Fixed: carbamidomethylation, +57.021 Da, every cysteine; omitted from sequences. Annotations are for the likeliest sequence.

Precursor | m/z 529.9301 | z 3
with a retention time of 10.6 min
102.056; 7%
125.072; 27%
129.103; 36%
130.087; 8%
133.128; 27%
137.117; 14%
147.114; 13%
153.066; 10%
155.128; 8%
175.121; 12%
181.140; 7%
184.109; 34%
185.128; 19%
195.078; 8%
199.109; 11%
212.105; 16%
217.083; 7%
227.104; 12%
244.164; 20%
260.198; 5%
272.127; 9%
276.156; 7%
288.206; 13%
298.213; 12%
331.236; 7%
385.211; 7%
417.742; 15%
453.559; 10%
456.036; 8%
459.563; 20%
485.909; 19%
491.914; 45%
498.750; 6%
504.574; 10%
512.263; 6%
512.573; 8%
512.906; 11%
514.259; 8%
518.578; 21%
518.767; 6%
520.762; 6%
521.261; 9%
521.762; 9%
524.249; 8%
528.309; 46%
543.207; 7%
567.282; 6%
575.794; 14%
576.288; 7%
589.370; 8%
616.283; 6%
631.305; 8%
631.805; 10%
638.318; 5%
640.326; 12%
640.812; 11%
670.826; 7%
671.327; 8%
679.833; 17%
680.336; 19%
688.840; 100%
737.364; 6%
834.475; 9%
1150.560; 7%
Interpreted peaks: immonium E at 102.056; y1-H2O at 129.103; y1-NH3 at 130.087; y1 at 147.114; a2 at 184.109; b2-NH3 at 195.078; b2 at 212.105; y2 at 276.156; y8++ at 417.742; y13+++ at 459.563; y14+++ at 491.914; y10++ at 518.767; parent-NH3+++ at 524.249; internal-PENSD at 543.207; y11-NH3++ at 567.282; y11++ at 575.794; y5 at 589.370; y12-H2O++ at 631.305; y12-NH3++ at 631.805; y12++ at 640.326; y13-H2O++ at 679.833; y13-NH3++ at 680.336; y13++ at 688.840; y14++ at 737.364; y8 at 834.475; y11 at 1150.560
Peptide call: NPPENSDSGTGKKEK - high
PTMs: none; Elemental formula: C64H106N20O27; Precursor mass error: +9.3 ppm; Neutral mass: 1586.768 Da

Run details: Biological source: Homo sapiens. The sample: extract: whole proteome; method: triplex SILAC (light/medium/heavy), basic reversed-phase fractionation, Q Exactive; silac mix: light DMSO, medium lenalidomide 1 uM, heavy lenalidomide 10 uM; fraction: A. Protease used: trypsin. The fragmentation method was HCD.